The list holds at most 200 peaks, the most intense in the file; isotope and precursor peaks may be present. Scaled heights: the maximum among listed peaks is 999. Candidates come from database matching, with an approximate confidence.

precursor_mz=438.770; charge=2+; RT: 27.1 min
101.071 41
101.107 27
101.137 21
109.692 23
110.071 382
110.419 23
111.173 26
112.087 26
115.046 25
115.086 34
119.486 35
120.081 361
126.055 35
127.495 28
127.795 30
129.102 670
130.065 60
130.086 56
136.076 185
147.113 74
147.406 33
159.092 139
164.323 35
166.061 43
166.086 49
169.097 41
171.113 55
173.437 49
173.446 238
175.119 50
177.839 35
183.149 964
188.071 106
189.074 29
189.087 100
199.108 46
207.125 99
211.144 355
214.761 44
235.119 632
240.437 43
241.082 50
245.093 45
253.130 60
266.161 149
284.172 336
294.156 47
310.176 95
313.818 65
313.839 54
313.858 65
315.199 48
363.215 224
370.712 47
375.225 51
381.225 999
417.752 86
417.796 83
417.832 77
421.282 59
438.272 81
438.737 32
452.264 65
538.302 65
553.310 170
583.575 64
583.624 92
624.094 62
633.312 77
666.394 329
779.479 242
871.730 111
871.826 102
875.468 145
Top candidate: PLLTAPHK, very high
Mods: none
Chemical formula: C41H69N11O10
Theoretical neutral mass: 875.5229 Da
Backbone bonds with an ion: 7 of 7
Interpreted peaks: 147.113: y1+ +K | 284.172: y2+ +H | 381.225: y3+ +P | 452.264: y4+ +A | 553.310: y5+ +T | 666.394: y6+ +L | 779.479: y7+ +L | 211.144: b2+ +PL | 129.102: y1-H2O+ | 130.086: y1-NH3+ | 266.161: y2-H2O+ | 363.215: y3-H2O+ | 183.149: a2+ | 169.097: internal AP | 207.125: internal PH-CO | 235.119: internal PH | 101.107: immonium K | 110.071: immonium H

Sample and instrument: This one is from Homo sapiens. Data were acquired on peptides that had not been treated with a protease. Mass spectrometer: Orbitrap Fusion.